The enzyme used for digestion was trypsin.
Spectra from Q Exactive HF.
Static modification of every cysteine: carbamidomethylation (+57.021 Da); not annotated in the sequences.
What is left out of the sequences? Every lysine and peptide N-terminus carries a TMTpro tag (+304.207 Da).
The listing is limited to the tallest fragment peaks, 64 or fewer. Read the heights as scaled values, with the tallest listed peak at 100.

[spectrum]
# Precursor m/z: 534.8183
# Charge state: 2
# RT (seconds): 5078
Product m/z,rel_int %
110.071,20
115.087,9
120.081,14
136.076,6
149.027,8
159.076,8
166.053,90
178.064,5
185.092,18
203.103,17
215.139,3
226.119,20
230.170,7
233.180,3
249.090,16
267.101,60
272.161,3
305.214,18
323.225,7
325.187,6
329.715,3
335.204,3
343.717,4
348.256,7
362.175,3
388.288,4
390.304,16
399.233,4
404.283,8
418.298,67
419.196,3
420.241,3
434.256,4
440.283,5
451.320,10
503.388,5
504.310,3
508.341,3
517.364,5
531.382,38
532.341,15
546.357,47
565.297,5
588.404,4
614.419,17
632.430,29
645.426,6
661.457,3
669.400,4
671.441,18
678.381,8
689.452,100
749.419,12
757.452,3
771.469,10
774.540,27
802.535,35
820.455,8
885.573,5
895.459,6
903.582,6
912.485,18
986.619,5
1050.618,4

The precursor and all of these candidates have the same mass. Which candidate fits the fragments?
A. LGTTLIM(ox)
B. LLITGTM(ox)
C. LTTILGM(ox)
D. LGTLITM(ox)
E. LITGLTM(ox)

Candidate E. Number of matched b and y ions: 3 for A, 6 for B, 3 for C, 6 for D and 8 for E.

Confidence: good
Not ruled out: LLTGLTM(ox) (speculative)
Matched peaks for the first candidate: int TG at 159.076, y1 at 166.053, y2-64 at 203.103, int IT at 215.139, y2-18 at 249.090, y2 at 267.101, int ITG at 272.161, tag ion at 305.214, y3-18 at 362.175, a1 at 390.304, b1 at 418.298, y4-18 at 419.196, a2 at 503.388, b2 at 531.382, b3-18 at 614.419, b3 at 632.430, a4 at 661.457, b4-18 at 671.441, b4 at 689.452, a5 at 774.540, b5 at 802.535, b6-18 at 885.573, b6 at 903.582